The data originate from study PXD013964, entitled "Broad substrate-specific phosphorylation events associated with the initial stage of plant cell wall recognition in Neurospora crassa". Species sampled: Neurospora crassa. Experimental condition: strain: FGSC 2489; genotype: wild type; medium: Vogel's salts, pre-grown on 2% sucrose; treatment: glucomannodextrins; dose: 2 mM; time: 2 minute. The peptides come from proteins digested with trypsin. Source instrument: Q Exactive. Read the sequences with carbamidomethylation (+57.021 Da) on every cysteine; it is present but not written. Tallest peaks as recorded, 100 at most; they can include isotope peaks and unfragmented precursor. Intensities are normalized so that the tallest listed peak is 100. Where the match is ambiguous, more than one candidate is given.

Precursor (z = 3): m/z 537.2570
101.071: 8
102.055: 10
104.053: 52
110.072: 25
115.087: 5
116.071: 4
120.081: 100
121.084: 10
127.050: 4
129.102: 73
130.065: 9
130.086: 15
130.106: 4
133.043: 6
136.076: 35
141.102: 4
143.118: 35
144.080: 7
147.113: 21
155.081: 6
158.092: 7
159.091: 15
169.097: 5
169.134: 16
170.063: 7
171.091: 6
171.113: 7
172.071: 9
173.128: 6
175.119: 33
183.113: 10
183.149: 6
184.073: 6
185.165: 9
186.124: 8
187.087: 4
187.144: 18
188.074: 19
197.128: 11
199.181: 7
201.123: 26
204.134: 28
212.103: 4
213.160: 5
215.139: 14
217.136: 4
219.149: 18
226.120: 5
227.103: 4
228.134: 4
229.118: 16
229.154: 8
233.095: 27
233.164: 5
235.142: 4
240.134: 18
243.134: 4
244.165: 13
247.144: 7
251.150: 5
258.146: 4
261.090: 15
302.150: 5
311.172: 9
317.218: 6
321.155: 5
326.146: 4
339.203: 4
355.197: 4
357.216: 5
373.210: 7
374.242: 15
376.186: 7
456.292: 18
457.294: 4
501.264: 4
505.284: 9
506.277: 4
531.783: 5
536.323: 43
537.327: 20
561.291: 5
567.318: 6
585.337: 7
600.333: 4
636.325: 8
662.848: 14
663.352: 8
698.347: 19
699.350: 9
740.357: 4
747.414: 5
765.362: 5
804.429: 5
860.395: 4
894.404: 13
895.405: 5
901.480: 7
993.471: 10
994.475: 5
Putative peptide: MEVEKVEEMMGIGK, very strong
Elemental formula: C67H116N16O23S3
Theoretical neutral mass: 1608.7561 Da
Mass error: -4.3 ppm
Bond coverage: 11 of 13
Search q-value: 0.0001
Protein match: Uncharacterized protein (NCU04620, Q1K642)
Protein positions: 92-105
Protein's organism: Neurospora crassa
Residues the ladder does not order: M1-E2, V3-E4
Ion assignments:
ion	m/z
y1	147.113
y2	204.134
y3	317.218
y4	374.242
y5	505.284
y6	636.325
y7	765.362
y8	894.404
y9	993.471
y10^2	561.291
b2	261.090
y1-18	129.102
y1-17	130.086
y2-18	186.124
y4-17	357.216
b6-18	698.347
a2	233.095
int. GIG	228.134
imm(E)	102.055
imm(M)	104.053
y1-18+i	130.106
b6-18+i	699.350
y8+i	895.405
y9+i	994.475